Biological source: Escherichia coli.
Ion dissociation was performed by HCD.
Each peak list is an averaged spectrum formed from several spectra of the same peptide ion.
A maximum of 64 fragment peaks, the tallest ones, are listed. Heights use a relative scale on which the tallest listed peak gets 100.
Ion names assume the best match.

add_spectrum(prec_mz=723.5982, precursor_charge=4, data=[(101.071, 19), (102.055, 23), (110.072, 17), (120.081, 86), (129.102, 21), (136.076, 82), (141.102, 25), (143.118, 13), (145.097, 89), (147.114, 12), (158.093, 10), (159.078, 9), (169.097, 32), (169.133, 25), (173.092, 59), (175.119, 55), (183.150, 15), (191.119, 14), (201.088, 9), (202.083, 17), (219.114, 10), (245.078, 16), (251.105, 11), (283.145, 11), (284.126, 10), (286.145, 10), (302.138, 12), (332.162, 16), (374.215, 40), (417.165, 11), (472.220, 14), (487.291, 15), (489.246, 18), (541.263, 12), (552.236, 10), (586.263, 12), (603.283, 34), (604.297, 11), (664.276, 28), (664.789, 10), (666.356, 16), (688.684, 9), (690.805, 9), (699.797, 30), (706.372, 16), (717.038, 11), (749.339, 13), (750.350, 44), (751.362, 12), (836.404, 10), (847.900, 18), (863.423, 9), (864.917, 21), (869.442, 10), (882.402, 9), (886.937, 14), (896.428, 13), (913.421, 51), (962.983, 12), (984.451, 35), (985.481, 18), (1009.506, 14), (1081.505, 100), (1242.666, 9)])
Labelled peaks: y1 175.119, y3 374.215, y4 489.246, y5 603.283, y7 913.421, y8 984.451, y9 1081.505, y9 2+ 541.263, b2 173.092, b3 302.138, b4 417.165, b7 750.350, y1-NH3 158.093, y2-NH3 286.145, y4-NH3 472.220, y5-NH3 586.263, b3-H2O 284.126, a2 145.097, int. PA-CO 141.102, int. PA 169.097, int. AE 201.088, int. ED 245.078, int. PAY 332.162, Q immonium 101.071, E immonium 102.055, F immonium 120.081, Y immonium 136.076, y5 isotope 604.297, b7 isotope 751.362
Putative peptide: TAEDYLGEPVTEAVITVPAYFNDAQR + a sodium ion in place of a proton (+21.982 Da) (site open)
Est. probability: 90%
Protein match: Chaperone protein DnaK (dnaK, P0A6Y8) | Protein positions: 126-151